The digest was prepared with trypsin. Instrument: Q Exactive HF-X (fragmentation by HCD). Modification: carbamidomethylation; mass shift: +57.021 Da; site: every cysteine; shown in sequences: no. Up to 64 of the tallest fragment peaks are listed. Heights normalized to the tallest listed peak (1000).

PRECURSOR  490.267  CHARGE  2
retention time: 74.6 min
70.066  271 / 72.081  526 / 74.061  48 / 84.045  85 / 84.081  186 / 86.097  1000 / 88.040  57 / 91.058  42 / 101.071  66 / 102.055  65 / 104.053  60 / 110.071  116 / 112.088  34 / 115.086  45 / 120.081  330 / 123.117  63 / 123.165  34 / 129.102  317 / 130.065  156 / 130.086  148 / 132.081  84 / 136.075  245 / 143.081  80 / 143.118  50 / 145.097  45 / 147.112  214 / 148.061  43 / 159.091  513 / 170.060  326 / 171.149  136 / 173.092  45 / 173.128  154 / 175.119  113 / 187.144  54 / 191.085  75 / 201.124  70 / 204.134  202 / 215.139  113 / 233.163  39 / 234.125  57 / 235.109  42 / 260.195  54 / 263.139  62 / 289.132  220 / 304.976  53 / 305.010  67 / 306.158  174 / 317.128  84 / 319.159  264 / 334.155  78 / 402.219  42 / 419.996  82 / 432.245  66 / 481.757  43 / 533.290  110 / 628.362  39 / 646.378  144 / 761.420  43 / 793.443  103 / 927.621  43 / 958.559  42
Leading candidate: WFITIN(+0.98)GK, 99%
Modified residues: deamidation on N6; Formula: C48H70N10O12; Calculated monoisotopic mass: 978.5175 Da; Cleavages seen: 7 of 7; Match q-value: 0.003; Precursor neutral mass: 978.519 Da; Order not fixed by the main ion series: none
Matched peaks:
147.112	y(1)+
204.134	y(2)+
319.159	y(3)+
432.245	y(4)+
533.290	y(5)+
646.378	y(6)+
793.443	y(7)+
334.155	b(2)+
129.102	y(1)-H2O+
130.086	y(1)-NH3+
628.362	y(6)-H2O+
306.158	a(2)+
481.757	precursor-NH3++
187.144	int IT-CO
215.139	int IT
74.061	T immonium
84.081	K-NH3 immonium
86.097	L/I immonium
120.081	F immonium
159.091	W immonium